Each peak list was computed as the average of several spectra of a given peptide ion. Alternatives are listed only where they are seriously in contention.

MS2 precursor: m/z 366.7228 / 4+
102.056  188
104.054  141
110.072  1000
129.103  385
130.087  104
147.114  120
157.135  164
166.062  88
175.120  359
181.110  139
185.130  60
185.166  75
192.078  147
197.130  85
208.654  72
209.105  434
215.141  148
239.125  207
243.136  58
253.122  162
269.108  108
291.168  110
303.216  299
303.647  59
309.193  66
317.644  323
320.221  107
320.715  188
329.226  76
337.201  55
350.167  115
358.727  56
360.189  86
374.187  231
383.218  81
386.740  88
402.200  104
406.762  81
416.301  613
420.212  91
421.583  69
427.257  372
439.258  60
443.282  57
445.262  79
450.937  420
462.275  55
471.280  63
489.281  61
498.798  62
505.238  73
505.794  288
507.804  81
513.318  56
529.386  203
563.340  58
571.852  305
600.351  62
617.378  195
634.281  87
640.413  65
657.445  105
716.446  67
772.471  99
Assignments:
y1: 175.120
y2: 303.216
y3: 416.301
y3++: 208.654
y4: 529.386
y5: 657.445
y5++: 329.226
y6: 772.471
y6++: 386.740
y7++: 443.282
y8++: 507.804
y9++: 571.852
y10+++: 427.257
y11+++: 450.937
b2: 185.130
y5-NH3: 640.413
y5-NH3++: 320.715
y8-H2O++: 498.798
y9-NH3++: 563.340
a2: 157.135
int AH-CO: 181.110
int AH: 209.105
int EI-CO: 215.141
int EI: 243.136
int AHK: 337.201
immonium E: 102.056
immonium H: 110.072
Sequence: LAHKEIDQILKR - very high, 99%
PTMs: none; Chemical formula: C65H114N20O18; Monoisotopic mass: 1462.8620 Da; Share of listed intensity explained: 57%; From protein: Bifunctional aspartokinase/homoserine dehydrogenase 2 (metL, P00562); Residues: 332-343

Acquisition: The sample analysed here came from Escherichia coli. The technique used to fragment the peptides was HCD.